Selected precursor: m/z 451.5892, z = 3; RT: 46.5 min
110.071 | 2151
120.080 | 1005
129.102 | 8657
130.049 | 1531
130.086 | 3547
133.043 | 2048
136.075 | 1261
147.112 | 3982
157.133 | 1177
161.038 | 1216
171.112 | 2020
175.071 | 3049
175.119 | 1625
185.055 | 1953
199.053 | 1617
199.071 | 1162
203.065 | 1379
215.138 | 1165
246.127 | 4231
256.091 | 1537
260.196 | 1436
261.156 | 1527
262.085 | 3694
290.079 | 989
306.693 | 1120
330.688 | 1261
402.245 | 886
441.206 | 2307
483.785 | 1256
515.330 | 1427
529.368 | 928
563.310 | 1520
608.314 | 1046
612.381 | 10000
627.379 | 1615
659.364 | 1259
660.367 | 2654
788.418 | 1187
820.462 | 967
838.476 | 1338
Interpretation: DSALKGDHGLVLK (confidence 0.99)
PTMs: none
Formula: C59H101N17O19
Monoisotopic mass: 1351.7460 Da
Precursor error: -0.1 ppm
Backbone bonds with an ion: 7 of 12
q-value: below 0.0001
Protein: CANX (MEDL_52461, A0A8S3U3S3)
Taxon: Mytilus edulis
Stretches of unproven order: D1-S2, A3-L4, G6-H8, L10-V11
Annotated peaks:
- y1, 147.112
- y2, 260.196
- y5, 529.368
- y8, 838.476
- y9^2, 483.785
- b2, 203.065
- b9^2, 441.206
- y1-H2O, 129.102
- y1-NH3, 130.086
- y8-H2O, 820.462
- b2-H2O, 185.055
- b3-H2O, 256.091
- a2, 175.071
- immonium H, 110.071

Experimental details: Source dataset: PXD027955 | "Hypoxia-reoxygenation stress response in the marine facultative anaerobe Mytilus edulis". Sample species: Mytilus edulis. Sample details: material: digestive gland mitochondria; extract: phosphoprotein enrichment; treatment: normoxic control. Digestion: trypsin. MS instrument: Q Exactive.